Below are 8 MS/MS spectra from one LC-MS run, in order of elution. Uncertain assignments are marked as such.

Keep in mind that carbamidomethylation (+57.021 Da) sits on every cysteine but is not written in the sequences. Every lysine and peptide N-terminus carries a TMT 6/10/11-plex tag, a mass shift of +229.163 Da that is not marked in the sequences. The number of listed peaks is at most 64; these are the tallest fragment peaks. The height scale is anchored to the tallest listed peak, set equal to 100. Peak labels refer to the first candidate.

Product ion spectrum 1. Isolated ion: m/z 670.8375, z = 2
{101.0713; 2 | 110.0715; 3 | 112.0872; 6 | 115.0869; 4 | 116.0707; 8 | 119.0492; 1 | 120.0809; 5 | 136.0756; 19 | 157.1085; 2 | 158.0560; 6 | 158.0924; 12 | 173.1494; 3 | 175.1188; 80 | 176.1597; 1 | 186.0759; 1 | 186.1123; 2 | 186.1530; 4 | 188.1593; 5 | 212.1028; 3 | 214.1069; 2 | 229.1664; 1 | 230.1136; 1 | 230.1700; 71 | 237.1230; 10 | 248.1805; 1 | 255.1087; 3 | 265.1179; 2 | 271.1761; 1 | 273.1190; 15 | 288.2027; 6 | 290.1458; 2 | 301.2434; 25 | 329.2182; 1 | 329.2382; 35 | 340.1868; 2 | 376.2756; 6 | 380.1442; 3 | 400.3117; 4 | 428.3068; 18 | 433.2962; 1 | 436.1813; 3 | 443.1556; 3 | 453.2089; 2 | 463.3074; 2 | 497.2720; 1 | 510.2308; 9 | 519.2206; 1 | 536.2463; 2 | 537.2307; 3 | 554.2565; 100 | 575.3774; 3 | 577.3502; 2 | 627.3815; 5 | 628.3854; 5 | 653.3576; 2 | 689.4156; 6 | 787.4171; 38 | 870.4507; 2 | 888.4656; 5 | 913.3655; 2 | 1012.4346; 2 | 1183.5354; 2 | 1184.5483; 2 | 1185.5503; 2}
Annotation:
175.1188 y1 +R
290.1458 y2 +D
453.2089 y3 +Y
554.2565 y4 +T
913.3655 y7 +FD[Dehydrated]D
1012.4346 y8 +V
329.2382 b1 +V
428.3068 b2 +V
575.3774 b3 +F
787.4171 b5 +D[Dehydrated]D
888.4656 b6 +T
157.1085 y1-18
158.0924 y1-17
273.1190 y2-17
436.1813 y3-17
536.2463 y4-18
537.2307 y4-17
870.4507 b6-18
301.2434 a1
400.3117 a2
237.1230 internal-TY-28
265.1179 internal-TY
380.1442 internal-DTY
112.0872 imm(R-17)
120.0809 imm(F)
136.0756 imm(Y)
230.1700 tag ion
ID: VVFD[Dehydrated]DTYDR (confidence 45%) or VVFDD[Dehydrated]TYDR (confidence 45%)
Same sequence; the site is what is uncertain.
Precursor neutral mass: 1339.660 Da

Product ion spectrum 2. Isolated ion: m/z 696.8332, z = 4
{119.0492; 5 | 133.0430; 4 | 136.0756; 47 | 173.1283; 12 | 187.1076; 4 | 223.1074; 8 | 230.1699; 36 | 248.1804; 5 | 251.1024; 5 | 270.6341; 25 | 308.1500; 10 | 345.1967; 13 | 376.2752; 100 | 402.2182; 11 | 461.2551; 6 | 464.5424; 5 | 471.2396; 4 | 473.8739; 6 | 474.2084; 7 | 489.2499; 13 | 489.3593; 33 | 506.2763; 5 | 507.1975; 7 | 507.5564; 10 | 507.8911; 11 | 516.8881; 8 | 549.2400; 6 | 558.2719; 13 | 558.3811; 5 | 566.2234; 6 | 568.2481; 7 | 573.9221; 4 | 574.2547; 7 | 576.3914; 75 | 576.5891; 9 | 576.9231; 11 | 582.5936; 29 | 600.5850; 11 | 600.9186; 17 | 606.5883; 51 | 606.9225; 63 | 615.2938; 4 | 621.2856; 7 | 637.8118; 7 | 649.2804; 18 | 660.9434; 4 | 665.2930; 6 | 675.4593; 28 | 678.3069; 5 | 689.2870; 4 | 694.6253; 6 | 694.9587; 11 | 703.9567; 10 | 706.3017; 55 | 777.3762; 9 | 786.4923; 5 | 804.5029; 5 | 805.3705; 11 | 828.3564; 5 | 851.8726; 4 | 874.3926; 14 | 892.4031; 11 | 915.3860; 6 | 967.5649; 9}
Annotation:
376.2752 y1 +K
489.3593 y2 +I
576.3914 y3 +S
675.4593 y4 +V
804.5029 y5 +E
967.5649 y6 +Y
345.1967 b1 +D
402.2182 b2 +G
489.2499 b3 +S
649.2804 b4 +C
706.3017 b5 +G
805.3705 b6 +V
892.4031 b7 +S
558.3811 y3-18
786.4923 y5-18
471.2396 b3-18
874.3926 b7-18
461.2551 a3
621.2856 a4
678.3069 a5
777.3762 a6
187.1076 internal-VS
223.1074 internal-SY-28
251.1024 internal-SY
133.0430 imm(C(cam))
136.0756 imm(Y)
230.1699 tag ion
ID: DGSCGVSYVVQEPGDYEVSIK, carrying a calcium ion in place of two protons (+37.947 Da) at an undetermined site (confidence 90%)
Precursor neutral mass: 2783.304 Da

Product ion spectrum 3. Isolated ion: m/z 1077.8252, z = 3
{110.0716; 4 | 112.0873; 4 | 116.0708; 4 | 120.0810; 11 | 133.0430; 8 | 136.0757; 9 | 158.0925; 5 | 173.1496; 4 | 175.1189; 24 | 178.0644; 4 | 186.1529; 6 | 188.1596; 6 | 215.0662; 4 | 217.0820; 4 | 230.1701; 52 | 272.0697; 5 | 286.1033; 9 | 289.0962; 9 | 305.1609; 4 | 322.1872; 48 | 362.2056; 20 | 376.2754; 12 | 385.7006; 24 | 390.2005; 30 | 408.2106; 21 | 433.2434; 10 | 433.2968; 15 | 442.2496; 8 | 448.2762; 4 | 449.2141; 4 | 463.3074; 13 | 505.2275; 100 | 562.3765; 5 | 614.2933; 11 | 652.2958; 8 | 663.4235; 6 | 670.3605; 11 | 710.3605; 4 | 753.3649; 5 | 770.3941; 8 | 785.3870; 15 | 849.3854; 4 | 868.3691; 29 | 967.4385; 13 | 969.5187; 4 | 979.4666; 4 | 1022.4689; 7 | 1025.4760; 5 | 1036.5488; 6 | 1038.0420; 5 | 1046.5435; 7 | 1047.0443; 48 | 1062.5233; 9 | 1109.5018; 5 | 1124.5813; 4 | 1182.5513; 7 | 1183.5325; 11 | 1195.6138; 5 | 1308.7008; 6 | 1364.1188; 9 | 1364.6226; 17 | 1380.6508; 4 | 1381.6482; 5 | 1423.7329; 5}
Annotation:
175.1189 y1 +R
322.1872 y2 +F
614.2933 y4 +YE
770.3941 y5 +R
385.7006 y5^2
1182.5513 y20^2
1364.1188 y23^2 +FTD
390.2005 b1 +C
505.2275 b2 +N[Deamidated]
652.2958 b3 +F
868.3691 b5 +TD
967.4385 b6 +V
158.0925 y1-17
305.1609 y2-17
753.3649 y5-17
1022.4689 y8-17
1109.5018 y9-17
1380.6508 y12-17
362.2056 a1
217.0820 internal-TD
289.0962 internal-CQ
449.2141 internal-RYE
112.0873 imm(R-17)
120.0810 imm(F)
133.0430 imm(C(cam))
136.0757 imm(Y)
230.1701 tag ion
1364.6226 y23^2 iso1
1381.6482 y12-17 iso1
ID: CN[Deamidated]FTDVSECQYTVTGLSPGDRYEFR (confidence 90%)
Precursor mass error: +1.5 ppm
Share of listed intensity explained: 63%
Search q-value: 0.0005
Precursor neutral mass: 3230.454 Da

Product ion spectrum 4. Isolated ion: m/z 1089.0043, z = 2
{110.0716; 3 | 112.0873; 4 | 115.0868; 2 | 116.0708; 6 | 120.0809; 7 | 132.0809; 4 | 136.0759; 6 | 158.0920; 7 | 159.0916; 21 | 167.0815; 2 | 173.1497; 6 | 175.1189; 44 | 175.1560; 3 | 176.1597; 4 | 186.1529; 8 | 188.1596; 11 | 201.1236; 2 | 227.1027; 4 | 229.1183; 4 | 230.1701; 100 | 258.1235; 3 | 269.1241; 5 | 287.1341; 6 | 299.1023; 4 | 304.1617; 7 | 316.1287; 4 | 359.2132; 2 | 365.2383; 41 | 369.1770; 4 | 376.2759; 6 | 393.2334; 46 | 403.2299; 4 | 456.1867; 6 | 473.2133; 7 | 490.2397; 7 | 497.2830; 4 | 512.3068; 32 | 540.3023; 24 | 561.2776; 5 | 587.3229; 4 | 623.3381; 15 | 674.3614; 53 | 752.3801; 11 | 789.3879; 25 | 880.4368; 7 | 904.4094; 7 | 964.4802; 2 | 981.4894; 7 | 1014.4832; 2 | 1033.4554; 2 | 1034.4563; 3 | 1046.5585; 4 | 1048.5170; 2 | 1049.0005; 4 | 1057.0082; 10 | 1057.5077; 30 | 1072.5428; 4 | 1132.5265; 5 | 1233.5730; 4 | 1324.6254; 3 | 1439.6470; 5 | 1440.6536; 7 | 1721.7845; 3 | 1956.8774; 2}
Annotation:
175.1189 y1 +R
304.1617 y2 +E
490.2397 y3 +W
561.2776 y4 +A
674.3614 y5 +L
789.3879 y6 +N[Deamidated]
904.4094 y7 +D
1033.4554 y8 +E
1132.5265 y9 +V
1233.5730 y10 +T
393.2334 b1 +Y
540.3023 b2 +F
158.0920 y1-17
287.1341 y2-17
473.2133 y3-17
623.3381 b3-64
752.3801 b4-64
880.4368 b5-64
981.4894 b6-64
1324.6254 b9-64
1439.6470 b10-64
365.2383 a1
512.3068 a2
1057.0082 parent-64^2
201.1236 internal-TV
229.1183 internal-VE
258.1235 internal-AW
316.1287 internal-WE
112.0873 imm(R-17)
120.0809 imm(F)
136.0759 imm(Y)
159.0916 imm(W)
230.1701 tag ion
1440.6536 b10-64 iso1
ID: YFM[Oxidation]EQTVEDN[Deamidated]LAWER (confidence 99%)
Precursor mass error: -2.1 ppm
Share of listed intensity explained: 78%
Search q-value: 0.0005
Precursor neutral mass: 2175.994 Da

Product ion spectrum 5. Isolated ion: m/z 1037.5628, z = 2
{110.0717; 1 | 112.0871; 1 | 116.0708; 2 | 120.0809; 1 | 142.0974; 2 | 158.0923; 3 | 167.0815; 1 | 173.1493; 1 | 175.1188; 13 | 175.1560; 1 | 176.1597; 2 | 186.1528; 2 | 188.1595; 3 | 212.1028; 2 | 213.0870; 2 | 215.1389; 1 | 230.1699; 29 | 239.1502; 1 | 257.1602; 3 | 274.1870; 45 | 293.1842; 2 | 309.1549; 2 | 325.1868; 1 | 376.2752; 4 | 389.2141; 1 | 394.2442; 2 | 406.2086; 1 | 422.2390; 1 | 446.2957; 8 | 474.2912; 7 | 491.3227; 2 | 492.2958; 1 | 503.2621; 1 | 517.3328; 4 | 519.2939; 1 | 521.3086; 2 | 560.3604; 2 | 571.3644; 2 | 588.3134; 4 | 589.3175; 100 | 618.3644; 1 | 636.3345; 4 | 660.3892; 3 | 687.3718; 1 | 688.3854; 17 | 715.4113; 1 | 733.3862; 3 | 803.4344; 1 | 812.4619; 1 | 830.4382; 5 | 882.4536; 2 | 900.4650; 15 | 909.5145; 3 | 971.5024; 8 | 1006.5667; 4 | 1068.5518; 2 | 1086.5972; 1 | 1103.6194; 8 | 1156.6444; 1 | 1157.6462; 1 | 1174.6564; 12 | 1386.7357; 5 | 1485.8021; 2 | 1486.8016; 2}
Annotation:
175.1188 y1 +R
274.1870 y2 +V
389.2141 y3 +D
715.4113 y6 +NIV
812.4619 y7 +P
909.5145 y8 +P
1006.5667 y9 +P
1103.6194 y10 +P
1174.6564 y11 +A
1386.7357 y13 +PD
1485.8021 y14 +V
474.2912 b2 +PF
589.3175 b3 +D
688.3854 b4 +V
900.4650 b6 +PD
971.5024 b7 +A
1068.5518 b8 +P
158.0923 y1-17
257.1602 y2-17
1086.5972 y10-17
1156.6444 y11-18
636.3345 y12-18^2
882.4536 b6-18
446.2957 a2
660.3892 a4
212.1028 internal-PN
213.0870 internal-PD
309.1549 internal-PPN
325.1868 internal-PNI
406.2086 internal-PPPN
422.2390 internal-PPNI
503.2621 internal-PPPPN
519.2939 internal-PPPNI
521.3086 internal-PPNIV
618.3644 internal-PPPNIV
112.0871 imm(R-17)
120.0809 imm(F)
230.1699 tag ion
1157.6462 y11-18 iso1
1486.8016 y14 iso1
ID: PFDVPDAPPPPNIVDVR (confidence 99%)
Precursor mass error: +0.6 ppm
Share of listed intensity explained: 86%
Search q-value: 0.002
Precursor neutral mass: 2073.111 Da
Termini: one end was not made by the enzyme

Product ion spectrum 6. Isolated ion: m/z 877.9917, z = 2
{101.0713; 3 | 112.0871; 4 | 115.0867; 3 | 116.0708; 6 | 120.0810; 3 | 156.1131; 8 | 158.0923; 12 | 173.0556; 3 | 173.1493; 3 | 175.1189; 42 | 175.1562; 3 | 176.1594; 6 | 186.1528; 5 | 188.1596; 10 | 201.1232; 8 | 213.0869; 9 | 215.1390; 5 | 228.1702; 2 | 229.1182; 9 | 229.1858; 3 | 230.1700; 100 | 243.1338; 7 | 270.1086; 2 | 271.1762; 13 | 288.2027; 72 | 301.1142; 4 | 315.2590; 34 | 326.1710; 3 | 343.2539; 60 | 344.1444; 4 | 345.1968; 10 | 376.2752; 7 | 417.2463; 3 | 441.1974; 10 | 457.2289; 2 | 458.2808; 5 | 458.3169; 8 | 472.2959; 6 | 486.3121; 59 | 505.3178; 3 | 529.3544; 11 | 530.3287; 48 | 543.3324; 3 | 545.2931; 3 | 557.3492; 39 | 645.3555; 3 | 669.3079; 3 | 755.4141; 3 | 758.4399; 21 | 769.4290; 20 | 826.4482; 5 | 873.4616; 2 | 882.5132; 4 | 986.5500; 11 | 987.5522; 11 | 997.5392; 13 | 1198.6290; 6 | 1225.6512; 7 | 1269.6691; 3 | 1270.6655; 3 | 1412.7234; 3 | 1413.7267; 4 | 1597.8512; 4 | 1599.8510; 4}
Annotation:
175.1189 y1 +R
288.2027 y2 +L
417.2463 y3 +E
530.3287 y4 +L
645.3555 y5 +D
758.4399 y6 +L
873.4616 y7 +D
986.5500 y8 +I
1198.6290 y10 +PD
1269.6691 y11 +A
1412.7234 y12 +E[Methyl]
343.2539 b1 +L
486.3121 b2 +E[Methyl]
557.3492 b3 +A
769.4290 b5 +PD
882.5132 b6 +I
997.5392 b7 +D
1225.6512 b9 +LD
158.0923 y1-17
271.1762 y2-17
315.2590 a1
458.3169 a2
529.3544 a3
201.1232 internal-DI-28
213.0869 internal-PD
215.1390 internal-LE-28
229.1182 internal-DI
243.1338 internal-LE
326.1710 internal-PDI
344.1444 internal-DID
441.1974 internal-PDID
457.2289 internal-DIDL
669.3079 internal-PDIDLD
112.0871 imm(R-17)
230.1700 tag ion
987.5522 y8 iso1
1270.6655 y11 iso1
1413.7267 y12 iso1
ID: LE[Methyl]APDIDLDLELR (confidence 90%)
Precursor mass error: +1.4 ppm
Share of listed intensity explained: 85%
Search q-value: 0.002
Precursor neutral mass: 1753.969 Da

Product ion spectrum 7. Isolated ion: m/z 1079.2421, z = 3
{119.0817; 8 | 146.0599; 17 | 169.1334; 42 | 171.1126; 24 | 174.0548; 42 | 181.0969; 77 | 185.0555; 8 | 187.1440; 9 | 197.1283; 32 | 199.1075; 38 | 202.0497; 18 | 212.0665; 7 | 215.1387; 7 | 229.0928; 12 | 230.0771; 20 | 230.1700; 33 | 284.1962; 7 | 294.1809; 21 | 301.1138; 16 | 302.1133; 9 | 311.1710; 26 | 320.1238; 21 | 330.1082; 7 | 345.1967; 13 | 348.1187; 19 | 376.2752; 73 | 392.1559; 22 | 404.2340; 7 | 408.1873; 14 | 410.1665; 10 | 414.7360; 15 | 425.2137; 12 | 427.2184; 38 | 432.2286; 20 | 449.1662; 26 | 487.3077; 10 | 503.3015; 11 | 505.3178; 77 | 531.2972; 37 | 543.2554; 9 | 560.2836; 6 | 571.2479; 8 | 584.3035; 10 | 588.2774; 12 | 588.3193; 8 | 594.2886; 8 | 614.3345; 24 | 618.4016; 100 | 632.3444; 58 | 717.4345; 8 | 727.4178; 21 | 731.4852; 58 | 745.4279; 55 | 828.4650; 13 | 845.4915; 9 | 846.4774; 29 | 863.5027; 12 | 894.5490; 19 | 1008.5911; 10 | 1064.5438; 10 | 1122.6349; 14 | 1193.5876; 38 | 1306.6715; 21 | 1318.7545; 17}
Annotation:
376.2752 y1 +K
505.3178 y2 +E
618.4016 y3 +I
731.4852 y4 +I
894.5490 y5 +Y
1008.5911 y6 +N
1122.6349 y7 +N
1318.7545 y9 +PV
345.1967 b1 +D
432.2286 b2 +S
531.2972 b3 +V
632.3444 b4 +T
745.4279 b5 +I
846.4774 b6 +T
1064.5438 b7 +W[Dioxidation]
1193.5876 b8 +E
1306.6715 b9 +I
487.3077 y2-18
614.3345 b4-18
727.4178 b5-18
828.4650 b6-18
404.2340 a2
503.3015 a3
717.4345 a5
169.1334 internal-PV-28
171.1126 internal-PT-28
181.0969 internal-PT-18
187.1440 internal-TI-28
197.1283 internal-PV
199.1075 internal-PT
215.1387 internal-TI
229.0928 internal-NN
230.0771 internal-DGG
301.1138 internal-DGGA
302.1133 internal-TW[Dioxidation]-18
311.1710 internal-PVN
320.1238 internal-TW[Dioxidation]
330.1082 internal-W[Dioxidation]E-18
348.1187 internal-W[Dioxidation]E
392.1559 internal-NNY
425.2137 internal-PVNN
427.2184 internal-PTID
449.1662 internal-TW[Dioxidation]E
588.2774 internal-PVNNY
230.1700 tag ion
ID: DSVTITW[Dioxidation]EIPTIDGGAPVNNYIIEK (confidence 90%)
Precursor mass error: -0.6 ppm
Share of listed intensity explained: 84%
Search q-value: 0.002
Precursor neutral mass: 3234.704 Da

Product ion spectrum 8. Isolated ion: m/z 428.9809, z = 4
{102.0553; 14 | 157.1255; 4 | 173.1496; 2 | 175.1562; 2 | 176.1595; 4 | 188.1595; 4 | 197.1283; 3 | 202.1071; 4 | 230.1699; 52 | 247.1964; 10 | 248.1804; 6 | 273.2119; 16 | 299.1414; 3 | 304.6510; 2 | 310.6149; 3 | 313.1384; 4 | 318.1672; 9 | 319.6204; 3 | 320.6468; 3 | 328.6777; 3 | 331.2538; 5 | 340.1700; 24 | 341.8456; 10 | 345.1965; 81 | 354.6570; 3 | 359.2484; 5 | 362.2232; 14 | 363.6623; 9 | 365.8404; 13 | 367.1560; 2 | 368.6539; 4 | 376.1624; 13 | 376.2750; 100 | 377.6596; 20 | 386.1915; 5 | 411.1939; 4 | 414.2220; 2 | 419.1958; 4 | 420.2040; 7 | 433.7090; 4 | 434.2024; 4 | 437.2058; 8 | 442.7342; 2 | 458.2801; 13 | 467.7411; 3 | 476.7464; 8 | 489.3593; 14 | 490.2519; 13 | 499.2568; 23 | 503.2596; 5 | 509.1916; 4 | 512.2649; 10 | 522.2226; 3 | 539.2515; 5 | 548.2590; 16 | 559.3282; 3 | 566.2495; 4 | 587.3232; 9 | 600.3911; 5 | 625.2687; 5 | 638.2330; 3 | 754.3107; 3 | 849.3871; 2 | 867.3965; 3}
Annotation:
376.2750 y1 +K
489.3593 y2 +L
345.1965 b1 +D
458.2801 b2 +I
625.2687 b3 +E[Cation:Ca]
754.3107 b4 +E
867.3965 b5 +I
359.2484 y1-17
600.3911 y3-18
849.3871 b5-18
102.0553 imm(E)
230.1699 tag ion
ID: DIEEIIDELK with a calcium ion in place of two protons (+37.947 Da) (unlocalised) (confidence 90%)
Precursor neutral mass: 1711.894 Da

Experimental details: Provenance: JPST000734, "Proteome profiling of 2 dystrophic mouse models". Sampled organism(s): Mus musculus. Conditions of this sample: strain: C57BL/6 background; material: tibialis anterior muscle; health: mixed: healthy and Duchenne muscular dystrophy models; time: 16 weeks of age; multiplexed genotypes: wild type, mdx, mdx52 (3 mice each); fraction: IEF fraction 08. Proteins were cut into peptides with trypsin. Fragmentation was carried out by HCD, with Q Exactive as the instrument.